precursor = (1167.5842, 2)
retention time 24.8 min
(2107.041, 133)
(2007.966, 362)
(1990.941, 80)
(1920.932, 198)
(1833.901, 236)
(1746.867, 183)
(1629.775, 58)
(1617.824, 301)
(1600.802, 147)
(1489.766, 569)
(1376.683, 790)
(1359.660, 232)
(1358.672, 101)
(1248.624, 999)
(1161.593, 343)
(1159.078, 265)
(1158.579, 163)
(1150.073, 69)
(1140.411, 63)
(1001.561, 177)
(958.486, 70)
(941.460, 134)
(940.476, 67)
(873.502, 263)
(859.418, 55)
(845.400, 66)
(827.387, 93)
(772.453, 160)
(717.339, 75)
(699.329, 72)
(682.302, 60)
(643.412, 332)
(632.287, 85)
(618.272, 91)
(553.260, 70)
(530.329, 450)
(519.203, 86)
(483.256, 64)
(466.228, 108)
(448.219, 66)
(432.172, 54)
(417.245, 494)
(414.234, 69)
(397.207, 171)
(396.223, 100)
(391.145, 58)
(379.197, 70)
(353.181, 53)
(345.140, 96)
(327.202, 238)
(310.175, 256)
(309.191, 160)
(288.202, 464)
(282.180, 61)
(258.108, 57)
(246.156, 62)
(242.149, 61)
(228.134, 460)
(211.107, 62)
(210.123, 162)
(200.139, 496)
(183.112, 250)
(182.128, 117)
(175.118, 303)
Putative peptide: QVVSSSEQLQSC[+57.0215]QTEIIELR
How sure: very high, 99%
Chemical formula: C96H164N28O37S; Mass error: +0.2 ppm; Backbone bonds with an ion: 18 of 19; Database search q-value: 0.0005; Precursor neutral mass: 2333.154 Da; Residues whose order the peaks leave open: Q1-V2
Fragment matches:
- y1, 175.12
- a2, 200.14
- b2-H2O, 210.12
- b2-NH3, 211.11
- b2, 228.13
- int QL, 242.15
- int EQ, 258.11
- y2, 288.20
- b3-H2O, 309.19
- b3-NH3, 310.18
- b3, 327.20
- int SEQ, 345.14
- int SSSE, 391.15
- b4-H2O, 396.22
- b4-NH3, 397.21
- b4, 414.23
- y3, 417.25
- int SSEQ, 432.17
- b5-H2O, 483.26
- y4, 530.33
- y5, 643.41
- b7-H2O, 699.33
- b7, 717.34
- y6, 772.45
- b8-H2O, 827.39
- b8, 845.40
- y7, 873.50
- b9-H2O, 940.48
- b9-NH3, 941.46
- b9, 958.49
- y8, 1001.56
- parent-H2O(2+), 1158.58
- parent-NH3(2+), 1159.08
- y9, 1161.59
- y10, 1248.62
- y11-H2O, 1358.67
- y11-NH3, 1359.66
- y11, 1376.68
- y12, 1489.77
- y13-NH3, 1600.80
- y13, 1617.82
- y14, 1746.87
- y15, 1833.90
- y16, 1920.93
- y17-NH3, 1990.94
- y17, 2007.97
- y18, 2107.04

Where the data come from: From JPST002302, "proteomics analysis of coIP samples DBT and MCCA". Sample origin: Mus musculus. Sample details: treatment: anti-MCCA antibody pull-down. Digestion enzyme: trypsin. Fragmentation was carried out by HCD, with Q Exactive as the instrument.